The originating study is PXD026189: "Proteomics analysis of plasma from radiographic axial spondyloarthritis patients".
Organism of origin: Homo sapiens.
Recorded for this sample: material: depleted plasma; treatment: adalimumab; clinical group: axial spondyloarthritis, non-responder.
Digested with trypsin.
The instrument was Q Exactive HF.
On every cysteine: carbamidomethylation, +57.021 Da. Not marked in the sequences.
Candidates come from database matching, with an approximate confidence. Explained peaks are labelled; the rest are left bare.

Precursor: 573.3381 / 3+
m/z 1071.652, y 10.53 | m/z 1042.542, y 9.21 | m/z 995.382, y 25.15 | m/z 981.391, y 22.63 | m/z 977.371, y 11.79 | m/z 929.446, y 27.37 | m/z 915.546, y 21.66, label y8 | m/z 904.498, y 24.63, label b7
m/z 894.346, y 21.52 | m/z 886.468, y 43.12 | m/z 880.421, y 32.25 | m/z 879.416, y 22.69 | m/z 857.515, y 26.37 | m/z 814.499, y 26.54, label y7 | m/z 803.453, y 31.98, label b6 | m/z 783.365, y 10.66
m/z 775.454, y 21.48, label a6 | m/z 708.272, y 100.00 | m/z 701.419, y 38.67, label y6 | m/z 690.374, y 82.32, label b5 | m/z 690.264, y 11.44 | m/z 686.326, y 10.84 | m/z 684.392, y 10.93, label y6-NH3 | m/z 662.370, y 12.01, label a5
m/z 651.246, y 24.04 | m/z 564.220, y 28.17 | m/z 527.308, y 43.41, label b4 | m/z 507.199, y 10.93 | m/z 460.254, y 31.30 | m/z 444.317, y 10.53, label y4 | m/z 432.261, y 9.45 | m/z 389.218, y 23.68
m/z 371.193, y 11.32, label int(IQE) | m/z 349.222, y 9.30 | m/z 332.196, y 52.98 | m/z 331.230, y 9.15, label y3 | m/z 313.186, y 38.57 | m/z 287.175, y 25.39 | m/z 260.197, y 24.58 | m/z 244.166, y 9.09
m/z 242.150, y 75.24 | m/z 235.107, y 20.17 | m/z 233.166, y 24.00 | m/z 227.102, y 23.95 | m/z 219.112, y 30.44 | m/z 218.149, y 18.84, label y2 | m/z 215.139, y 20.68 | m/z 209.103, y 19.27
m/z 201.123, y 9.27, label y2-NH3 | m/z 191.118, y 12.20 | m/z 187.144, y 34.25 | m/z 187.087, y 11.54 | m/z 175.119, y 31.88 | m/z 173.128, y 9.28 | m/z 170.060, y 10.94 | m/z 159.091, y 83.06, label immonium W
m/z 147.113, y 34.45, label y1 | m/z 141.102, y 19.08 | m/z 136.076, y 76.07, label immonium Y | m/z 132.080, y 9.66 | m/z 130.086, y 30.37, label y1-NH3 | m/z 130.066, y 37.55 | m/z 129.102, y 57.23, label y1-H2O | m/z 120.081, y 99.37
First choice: RLWAYLTIQELLAK - confident, 99%
Mods: none; Calculated mass: 1716.9927 Da; Precursor error: -0.1 ppm; Bonds covered: 9 of 13; Organism: Homo sapiens; Measured neutral mass: 1716.992 Da; Order taken from the database: R1-A4, Q9-E10